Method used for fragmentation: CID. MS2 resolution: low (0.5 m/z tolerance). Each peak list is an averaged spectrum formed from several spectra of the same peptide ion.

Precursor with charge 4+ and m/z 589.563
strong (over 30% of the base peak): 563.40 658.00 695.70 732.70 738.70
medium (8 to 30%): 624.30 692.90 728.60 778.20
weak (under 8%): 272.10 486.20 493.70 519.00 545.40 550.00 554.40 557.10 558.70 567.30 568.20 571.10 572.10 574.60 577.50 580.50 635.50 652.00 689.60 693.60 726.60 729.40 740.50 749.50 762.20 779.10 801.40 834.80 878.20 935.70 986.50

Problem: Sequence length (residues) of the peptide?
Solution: Number of residues: 23.

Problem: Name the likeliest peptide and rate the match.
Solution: AAEITDSLVADAIQHAPSAHLPK - very strong, 99%

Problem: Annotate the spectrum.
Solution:
272.10	b3+
624.30	y18+++
658.00	y19+++
692.90	y13++
695.70	y20+++
728.60	y14++
738.70	y21+++
749.50	y7+
778.20	y15++
801.40	b8+
878.20	y17++
935.70	y18++

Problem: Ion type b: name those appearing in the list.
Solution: b3 and b8.

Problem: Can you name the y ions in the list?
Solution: y7, y13, y14, y15, y17, y18, y19, y20 and y21.

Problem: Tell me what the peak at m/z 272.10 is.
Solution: m/z 272.10, ion b3+, the first 3 residues (AAE), charge 1+.

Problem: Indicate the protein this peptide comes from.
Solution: Rpb7-binding protein seb1 (seb1, Q9UTE3), residues 99 to 121.